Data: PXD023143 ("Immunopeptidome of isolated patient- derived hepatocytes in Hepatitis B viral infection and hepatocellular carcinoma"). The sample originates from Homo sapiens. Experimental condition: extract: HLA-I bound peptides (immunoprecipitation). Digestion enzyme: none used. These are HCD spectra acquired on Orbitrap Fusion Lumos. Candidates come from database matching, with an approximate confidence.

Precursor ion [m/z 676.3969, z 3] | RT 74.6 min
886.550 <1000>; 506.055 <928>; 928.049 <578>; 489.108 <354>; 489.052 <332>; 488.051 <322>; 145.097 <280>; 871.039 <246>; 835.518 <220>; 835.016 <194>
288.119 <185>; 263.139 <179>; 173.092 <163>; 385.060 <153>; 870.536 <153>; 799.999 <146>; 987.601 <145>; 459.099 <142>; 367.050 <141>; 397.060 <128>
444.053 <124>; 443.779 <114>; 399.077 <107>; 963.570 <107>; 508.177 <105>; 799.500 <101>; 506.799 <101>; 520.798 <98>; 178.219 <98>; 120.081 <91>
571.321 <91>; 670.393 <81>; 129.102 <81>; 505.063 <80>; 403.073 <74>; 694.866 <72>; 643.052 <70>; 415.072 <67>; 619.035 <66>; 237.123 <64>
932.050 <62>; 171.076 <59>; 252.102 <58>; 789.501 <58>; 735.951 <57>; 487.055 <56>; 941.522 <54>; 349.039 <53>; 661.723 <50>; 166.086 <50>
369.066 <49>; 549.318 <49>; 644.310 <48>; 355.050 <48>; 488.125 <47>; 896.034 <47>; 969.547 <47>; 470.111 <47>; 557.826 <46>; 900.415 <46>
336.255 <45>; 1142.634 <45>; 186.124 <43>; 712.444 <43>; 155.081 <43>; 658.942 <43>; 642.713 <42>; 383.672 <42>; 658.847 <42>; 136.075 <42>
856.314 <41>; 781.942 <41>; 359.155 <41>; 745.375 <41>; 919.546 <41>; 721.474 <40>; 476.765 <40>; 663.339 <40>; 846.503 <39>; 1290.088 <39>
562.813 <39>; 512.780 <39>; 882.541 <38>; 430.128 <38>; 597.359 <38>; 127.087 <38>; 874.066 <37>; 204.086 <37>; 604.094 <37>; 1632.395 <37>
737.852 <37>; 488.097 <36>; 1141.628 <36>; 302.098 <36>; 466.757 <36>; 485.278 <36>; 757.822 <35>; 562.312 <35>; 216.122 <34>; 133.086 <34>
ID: TADAAKRLNVTPLARIVAF - 99%
PTMs: none; Molecular formula: C91H155N27O25; Precursor mass error: +0.1 ppm; Cleavages seen: 12 of 18; Protein match: Acetyl-CoA acetyltransferase, mitochondrial (ACAT1, P24752); Species: Homo sapiens; Neutral mass: 2026.169 Da; Stretches of unproven order: K6-N9, L13-I16
What each peak is: 120.081 -> immonium F, 145.097 -> a2, 155.081 -> b2-18, 166.086 -> y1, 173.092 -> b2, 237.123 -> y2, 288.119 -> b3, 359.155 -> b4, 443.779 -> y8(2+), 520.798 -> b10(2+), 562.312 -> b11-18(2+), 562.813 -> b11-17(2+), 571.321 -> b11(2+), 619.035 -> y17(3+), 642.713 -> y18(3+), 643.052 -> y18(3+)+i, 670.393 -> prec-18(3+), 789.501 -> y7, 799.500 -> y14(2+), 799.999 -> y14(2+)+i, 835.016 -> y15(2+), 835.518 -> y15(2+)+i, 846.503 -> b16(2+), 870.536 -> y16(2+), 871.039 -> y16(2+)+i, 886.550 -> y8, 896.034 -> b17(2+), 919.546 -> y17-17(2+), 928.049 -> y17(2+), 941.522 -> b9, 963.570 -> y18(2+), 987.601 -> y9, 1141.628 -> b11, 1142.634 -> b11+i